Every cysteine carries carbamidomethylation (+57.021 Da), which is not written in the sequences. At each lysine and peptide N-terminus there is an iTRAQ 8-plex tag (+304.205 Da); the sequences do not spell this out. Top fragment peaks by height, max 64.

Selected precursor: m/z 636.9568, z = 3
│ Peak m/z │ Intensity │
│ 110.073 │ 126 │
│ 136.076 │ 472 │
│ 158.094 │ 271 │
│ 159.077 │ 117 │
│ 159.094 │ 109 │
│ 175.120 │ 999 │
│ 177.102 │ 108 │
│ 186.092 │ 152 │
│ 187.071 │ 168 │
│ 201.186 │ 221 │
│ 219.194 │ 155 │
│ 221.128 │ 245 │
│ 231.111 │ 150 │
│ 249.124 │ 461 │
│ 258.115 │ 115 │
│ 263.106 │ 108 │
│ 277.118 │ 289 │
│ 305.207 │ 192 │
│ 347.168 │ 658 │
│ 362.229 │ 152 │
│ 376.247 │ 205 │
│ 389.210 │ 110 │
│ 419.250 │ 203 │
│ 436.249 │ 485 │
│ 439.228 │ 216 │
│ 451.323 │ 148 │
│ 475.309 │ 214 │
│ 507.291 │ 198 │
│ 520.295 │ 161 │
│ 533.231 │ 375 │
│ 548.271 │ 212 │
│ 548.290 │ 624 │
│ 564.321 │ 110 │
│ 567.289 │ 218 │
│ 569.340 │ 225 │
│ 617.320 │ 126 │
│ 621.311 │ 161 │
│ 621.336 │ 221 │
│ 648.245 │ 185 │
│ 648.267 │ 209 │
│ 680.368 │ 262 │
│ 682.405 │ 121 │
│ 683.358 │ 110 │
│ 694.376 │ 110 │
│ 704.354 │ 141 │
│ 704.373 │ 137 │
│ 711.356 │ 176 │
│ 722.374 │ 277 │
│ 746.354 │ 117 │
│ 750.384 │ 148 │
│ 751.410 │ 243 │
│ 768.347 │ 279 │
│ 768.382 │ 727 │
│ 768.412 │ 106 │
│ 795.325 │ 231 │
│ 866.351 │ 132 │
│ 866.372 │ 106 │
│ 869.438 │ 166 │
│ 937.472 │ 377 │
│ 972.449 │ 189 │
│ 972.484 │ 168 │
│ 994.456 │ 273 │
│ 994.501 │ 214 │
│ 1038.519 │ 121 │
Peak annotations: 175.12 y1 | 347.17 y3 | 533.23 y5 | 648.27 y6 | 795.33 y7 | 866.37 y8 | 362.23 b1 | 419.25 b2 | 548.29 b3 | 711.36 b4 | 768.38 b5 | 972.48 b7 | 158.09 y1-NH3 | 258.12 y5-H2O(2+) | 750.38 b5-H2O | 520.30 a3 | 136.08 immonium Y
Best candidate: GGEYGFGAAFDADGDR
Assignment confidence: very high, 99%
Chemical formula: C76[13C]7H117N22[15N]O29
Mass error: -5.6 ppm
Intensity explained: 39%
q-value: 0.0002
Protein match: Phosphoglucomutase 5 (PGM5, A0ABI7ZEQ0)
Residues: 283-298
Neutral mass: 1907.849 Da

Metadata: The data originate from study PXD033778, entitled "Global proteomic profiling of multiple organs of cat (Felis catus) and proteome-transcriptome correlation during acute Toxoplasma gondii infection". This sample is of Felis catus origin. Sample details: time: 7 days post-infection. Digestion protease: trypsin. Spectra were acquired on TripleTOF 5600.